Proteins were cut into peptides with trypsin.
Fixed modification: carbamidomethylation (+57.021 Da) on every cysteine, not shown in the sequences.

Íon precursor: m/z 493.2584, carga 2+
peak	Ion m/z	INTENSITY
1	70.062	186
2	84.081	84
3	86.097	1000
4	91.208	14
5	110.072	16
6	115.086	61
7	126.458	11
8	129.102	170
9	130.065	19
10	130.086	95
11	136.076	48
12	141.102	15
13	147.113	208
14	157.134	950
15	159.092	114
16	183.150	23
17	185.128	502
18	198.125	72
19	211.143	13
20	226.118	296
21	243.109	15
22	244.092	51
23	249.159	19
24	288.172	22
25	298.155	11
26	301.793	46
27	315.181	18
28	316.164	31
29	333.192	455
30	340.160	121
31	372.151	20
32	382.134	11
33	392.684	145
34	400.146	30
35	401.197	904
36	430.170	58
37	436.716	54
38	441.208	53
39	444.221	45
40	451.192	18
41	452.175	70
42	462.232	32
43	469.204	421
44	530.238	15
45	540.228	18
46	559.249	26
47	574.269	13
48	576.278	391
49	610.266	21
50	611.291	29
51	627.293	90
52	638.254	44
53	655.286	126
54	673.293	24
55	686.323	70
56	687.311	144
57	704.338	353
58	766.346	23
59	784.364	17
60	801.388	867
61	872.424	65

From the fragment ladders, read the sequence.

The precursor sits at m/z 493.2584 with charge 2+, so the neutral mass is 984.502 Da.

Reading the y ions from the C-terminus, with water plus a proton (19.018) as the start:
y1 147.113: +128.095 = K
y2 333.192: +186.079 = W
y3 462.232: +129.040 = E
y4 576.278: +114.046 = N
y5 704.338: +128.060 = Q
y6 801.388: +97.050 = P
y7 872.424: +71.036 = A
From: last y ion; to: whole peptide (MH+); difference: 113.09 = L/I

The spectrum is assigned to LAPQNEWK, calculated mass 984.503 Da. Telling L from I takes more than these masses.

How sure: firm, 99%
Annotation: {"84.081": "imm K-NH3", "86.097": "imm L/I", "129.102": "y(1)-H2O", "130.086": "y(1)-NH3", "147.113": "y(1)", "157.134": "a(2)", "159.092": "imm W", "185.128": "b(2)", "198.125": "int. PQ-CO", "226.118": "int. PQ", "243.109": "int. QN", "244.092": "int. NE", "315.181": "y(2)-H2O", "316.164": "y(2)-NH3", "333.192": "y(2)", "340.160": "int. PQN", "372.151": "int. QNE", "392.684": "y(6)-NH3++", "401.197": "y(6)++", "430.170": "int. NEW", "436.716": "y(7)++", "444.221": "y(3)-H2O", "462.232": "y(3)", "469.204": "int. PQNE", "559.249": "y(4)-NH3", "576.278": "y(4)", "655.286": "int. PQNEW", "686.323": "y(5)-H2O", "687.311": "y(5)-NH3", "704.338": "y(5)", "784.364": "y(6)-NH3", "801.388": "y(6)", "872.424": "y(7)"}